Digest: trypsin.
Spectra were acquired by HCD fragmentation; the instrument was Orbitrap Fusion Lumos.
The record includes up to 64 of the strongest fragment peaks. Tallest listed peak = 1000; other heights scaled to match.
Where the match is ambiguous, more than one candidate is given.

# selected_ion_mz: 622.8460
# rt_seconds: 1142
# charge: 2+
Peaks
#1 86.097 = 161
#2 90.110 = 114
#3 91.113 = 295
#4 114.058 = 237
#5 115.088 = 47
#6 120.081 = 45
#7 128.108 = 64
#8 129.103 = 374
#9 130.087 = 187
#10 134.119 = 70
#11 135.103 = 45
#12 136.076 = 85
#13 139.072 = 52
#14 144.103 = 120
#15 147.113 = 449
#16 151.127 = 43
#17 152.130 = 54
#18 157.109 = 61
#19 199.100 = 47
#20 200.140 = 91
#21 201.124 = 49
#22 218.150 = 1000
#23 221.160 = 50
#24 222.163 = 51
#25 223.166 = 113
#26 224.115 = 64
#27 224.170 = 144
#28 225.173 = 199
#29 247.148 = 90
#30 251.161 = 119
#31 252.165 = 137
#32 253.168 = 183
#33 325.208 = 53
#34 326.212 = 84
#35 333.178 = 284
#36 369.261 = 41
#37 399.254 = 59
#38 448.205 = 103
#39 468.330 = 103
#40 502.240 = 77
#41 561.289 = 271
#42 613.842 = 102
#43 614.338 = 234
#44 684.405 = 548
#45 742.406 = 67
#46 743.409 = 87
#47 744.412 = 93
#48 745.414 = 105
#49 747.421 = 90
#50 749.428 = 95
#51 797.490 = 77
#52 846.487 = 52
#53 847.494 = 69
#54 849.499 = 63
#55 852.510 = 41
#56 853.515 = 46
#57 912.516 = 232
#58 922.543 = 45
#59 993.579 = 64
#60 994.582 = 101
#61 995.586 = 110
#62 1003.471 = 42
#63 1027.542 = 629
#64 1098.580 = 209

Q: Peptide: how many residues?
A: Residues: 11.

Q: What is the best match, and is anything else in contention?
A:
#1 RIVVTDIDDAK | 0.99

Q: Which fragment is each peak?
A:
86.097	L/I immonium
129.103	y1-18
130.087	y1-17
147.113	y1
200.140	y2-18
201.124	y2-17
218.150	y2
253.168	b2-17
333.178	y3
369.261	b3
448.205	y4
468.330	b4
561.289	y5
613.842	prec-18^2+
614.338	prec-17^2+
684.405	b6
797.490	b7
912.516	b8
1027.542	b9
1098.580	b10